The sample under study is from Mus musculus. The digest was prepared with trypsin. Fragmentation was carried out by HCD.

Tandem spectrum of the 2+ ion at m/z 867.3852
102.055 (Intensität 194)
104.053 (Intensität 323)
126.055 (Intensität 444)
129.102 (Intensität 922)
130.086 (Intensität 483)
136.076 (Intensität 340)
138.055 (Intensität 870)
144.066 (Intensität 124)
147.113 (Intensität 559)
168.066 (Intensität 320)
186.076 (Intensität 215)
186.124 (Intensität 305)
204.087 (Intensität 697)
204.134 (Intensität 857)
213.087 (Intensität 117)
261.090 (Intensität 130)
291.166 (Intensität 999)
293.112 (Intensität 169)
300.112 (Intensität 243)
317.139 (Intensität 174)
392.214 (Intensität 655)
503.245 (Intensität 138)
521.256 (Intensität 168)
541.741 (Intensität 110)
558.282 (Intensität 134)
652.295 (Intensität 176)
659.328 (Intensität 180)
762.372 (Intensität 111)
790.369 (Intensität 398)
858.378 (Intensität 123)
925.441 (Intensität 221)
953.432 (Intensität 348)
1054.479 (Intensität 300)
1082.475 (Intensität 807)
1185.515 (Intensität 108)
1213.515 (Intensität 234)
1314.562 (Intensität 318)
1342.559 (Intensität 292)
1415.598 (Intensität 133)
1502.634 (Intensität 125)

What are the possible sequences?
1. C[+57.0215]RLQTMYEMETSGK (prob. 99%)

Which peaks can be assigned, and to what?
- 102.055: immonium E
- 104.053: immonium M
- 129.102: y1-H2O
- 130.086: y1-NH3
- 136.076: immonium Y
- 147.113: y1
- 186.124: y2-H2O
- 204.134: y2
- 261.090: internal EM
- 291.166: y3
- 293.112: internal YE
- 300.112: b2-NH3
- 317.139: b2
- 392.214: y4
- 503.245: y5-H2O
- 521.256: y5
- 541.741: b8++
- 558.282: b4
- 652.295: y6
- 659.328: b5
- 762.372: a6
- 790.369: b6
- 858.378: precursor-H2O++
- 925.441: a7
- 953.432: b7
- 1054.479: a8
- 1082.475: b8
- 1185.515: a9
- 1213.515: b9
- 1314.562: a10
- 1342.559: b10

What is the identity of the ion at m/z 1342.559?
m/z 1342.559: b10, the first 10 residues (CRLQTMYEME), charge 1+.